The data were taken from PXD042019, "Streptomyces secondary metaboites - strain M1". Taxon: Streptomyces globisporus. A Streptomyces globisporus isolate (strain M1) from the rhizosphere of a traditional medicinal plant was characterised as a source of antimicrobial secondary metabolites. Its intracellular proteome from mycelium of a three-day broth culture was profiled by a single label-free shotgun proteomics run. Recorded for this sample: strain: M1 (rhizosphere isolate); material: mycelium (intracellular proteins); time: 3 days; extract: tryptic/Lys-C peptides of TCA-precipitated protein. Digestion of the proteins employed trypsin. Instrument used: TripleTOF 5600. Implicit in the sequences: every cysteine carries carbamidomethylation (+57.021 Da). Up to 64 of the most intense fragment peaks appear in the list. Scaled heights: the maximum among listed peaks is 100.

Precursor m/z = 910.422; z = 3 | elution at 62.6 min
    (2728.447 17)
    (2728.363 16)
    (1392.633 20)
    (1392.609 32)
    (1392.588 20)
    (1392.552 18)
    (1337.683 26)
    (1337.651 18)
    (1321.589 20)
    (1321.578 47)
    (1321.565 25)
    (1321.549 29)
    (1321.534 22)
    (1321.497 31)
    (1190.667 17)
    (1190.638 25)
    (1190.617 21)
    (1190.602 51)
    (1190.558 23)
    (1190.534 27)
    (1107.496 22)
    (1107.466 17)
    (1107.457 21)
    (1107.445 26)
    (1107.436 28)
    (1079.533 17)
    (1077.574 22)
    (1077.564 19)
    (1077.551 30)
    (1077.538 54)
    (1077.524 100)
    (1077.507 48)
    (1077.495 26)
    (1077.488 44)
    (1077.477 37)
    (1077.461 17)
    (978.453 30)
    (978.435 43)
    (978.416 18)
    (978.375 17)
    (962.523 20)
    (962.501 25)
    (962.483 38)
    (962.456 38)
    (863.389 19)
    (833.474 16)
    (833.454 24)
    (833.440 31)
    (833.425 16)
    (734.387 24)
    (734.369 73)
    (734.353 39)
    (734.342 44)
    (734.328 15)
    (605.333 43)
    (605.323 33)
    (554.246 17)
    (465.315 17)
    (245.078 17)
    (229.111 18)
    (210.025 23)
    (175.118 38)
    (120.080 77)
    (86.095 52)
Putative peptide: LREGYDEDEVDAFLDEVESELTR
Reliability: 99%
Mods: none | Calculated mass: 2728.2352 Da | Matched intensity: 32% | Bond coverage: 13 of 22 | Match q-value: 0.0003
Peak identities:
ion	m/z
L/I immonium	86.095
F immonium	120.080
y1	175.118
y5	605.323
b6	734.342
y6	734.369
y7	833.440
b7	863.389
y8	962.483
b8	978.416
y9	1077.507
b9	1107.457
y10	1190.602
b11	1321.549
y11	1337.651
b12	1392.588